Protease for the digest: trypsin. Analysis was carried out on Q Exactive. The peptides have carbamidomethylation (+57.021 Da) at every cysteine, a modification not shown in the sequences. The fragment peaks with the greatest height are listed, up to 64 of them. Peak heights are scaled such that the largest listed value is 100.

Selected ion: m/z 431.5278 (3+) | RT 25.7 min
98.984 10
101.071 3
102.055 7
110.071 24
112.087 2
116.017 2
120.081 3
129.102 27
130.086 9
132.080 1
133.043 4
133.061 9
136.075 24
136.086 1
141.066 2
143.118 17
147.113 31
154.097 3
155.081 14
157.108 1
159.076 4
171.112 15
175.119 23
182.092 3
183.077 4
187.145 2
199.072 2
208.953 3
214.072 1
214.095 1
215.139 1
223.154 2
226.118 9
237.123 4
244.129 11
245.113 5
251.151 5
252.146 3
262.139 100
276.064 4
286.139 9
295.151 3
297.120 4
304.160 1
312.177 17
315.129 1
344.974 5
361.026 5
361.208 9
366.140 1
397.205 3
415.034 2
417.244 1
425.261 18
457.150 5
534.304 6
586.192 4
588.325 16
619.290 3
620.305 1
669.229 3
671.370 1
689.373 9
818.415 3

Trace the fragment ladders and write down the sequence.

Precursor at m/z 431.5278 and 3+, hence neutral mass 1291.562 Da.

y series | from C-terminus | start H2O + H+ (19.018):
y1 175.119: +156.101 = R
y2 312.177: +137.058 = H
y3 425.261: +113.084 = L/I
y4 588.325: +163.064 = Y
y5 689.373: +101.048 = T
y6 818.415: +129.042 = E
From the final y ion to the full peptide (MH+): 474.15 = an unread stretch

Reading, N- to C-terminus: (474.15 Da)ETYLHR (unresolved stretches are given as masses). L stands for leucine or isoleucine, which have the same mass.

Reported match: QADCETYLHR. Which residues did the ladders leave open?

Gap 474.15 -> QADC[+57.0215] (474.153)
Calculated mass 1291.562 Da; observed 1291.562 Da.

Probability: 0.99
Peak identities: a1+ at 101.07, immonium E at 102.06, immonium H at 110.07, immonium R-NH3 at 112.09, immonium C(cam) at 133.04, immonium Y at 136.08, y1-H2O+ at 157.11, y1+ at 175.12, b2-H2O+ at 182.09, b2-NH3+ at 183.08, y2-NH3+ at 295.15, b3-H2O+ at 297.12, y2+ at 312.18, b3+ at 315.13, y3+ at 425.26, b4-H2O+ at 457.15, b5-H2O+ at 586.19, y4+ at 588.33, y5+ at 689.37, y6+ at 818.42